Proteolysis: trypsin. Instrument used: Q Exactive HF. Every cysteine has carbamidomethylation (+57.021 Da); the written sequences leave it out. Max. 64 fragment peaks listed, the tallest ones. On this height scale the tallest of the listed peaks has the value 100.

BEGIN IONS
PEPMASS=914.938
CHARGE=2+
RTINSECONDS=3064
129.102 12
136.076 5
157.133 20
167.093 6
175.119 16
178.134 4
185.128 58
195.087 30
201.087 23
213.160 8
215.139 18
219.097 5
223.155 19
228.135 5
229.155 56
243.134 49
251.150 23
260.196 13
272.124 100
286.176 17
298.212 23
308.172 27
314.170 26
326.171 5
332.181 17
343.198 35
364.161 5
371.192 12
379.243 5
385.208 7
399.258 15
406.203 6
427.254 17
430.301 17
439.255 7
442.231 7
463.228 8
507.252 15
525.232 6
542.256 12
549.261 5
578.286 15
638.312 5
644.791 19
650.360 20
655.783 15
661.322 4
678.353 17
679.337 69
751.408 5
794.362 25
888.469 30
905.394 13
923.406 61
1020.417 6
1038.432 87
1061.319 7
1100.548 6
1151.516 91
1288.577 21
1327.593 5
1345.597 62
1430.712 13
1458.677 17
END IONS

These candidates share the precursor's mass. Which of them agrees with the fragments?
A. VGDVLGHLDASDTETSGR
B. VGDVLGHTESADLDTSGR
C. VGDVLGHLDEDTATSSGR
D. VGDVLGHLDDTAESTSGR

Choice C (VGDVLGHLDEDTATSSGR). Per candidate, the matched b and y ions number 12 for A, 9 for B, 16 for C and 12 for D.

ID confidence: near certain, 99%
Peak identities: 129.102: a2+, 167.093: int(GH-CO), 175.119: y1+, 195.087: int(GH), 213.160: int(VL), 223.155: int(HL-CO), 251.150: int(HL), 272.124: b3+, 308.172: int(LGH), 343.198: a4+, 371.192: b4+, 385.208: int(GDVL), 406.203: y4+, 507.252: y5+, 578.286: y6+, 644.791: y12++, 650.360: a7+, 661.322: y7-H2O+, 678.353: b7+, 679.337: y7+, 794.362: y8+, 905.394: y9-H2O+, 923.406: y9+, 1020.417: y10-H2O+, 1038.432: y10+, 1151.516: y11+, 1288.577: y12+, 1327.593: y13-H2O+, 1345.597: y13+, 1458.677: y14+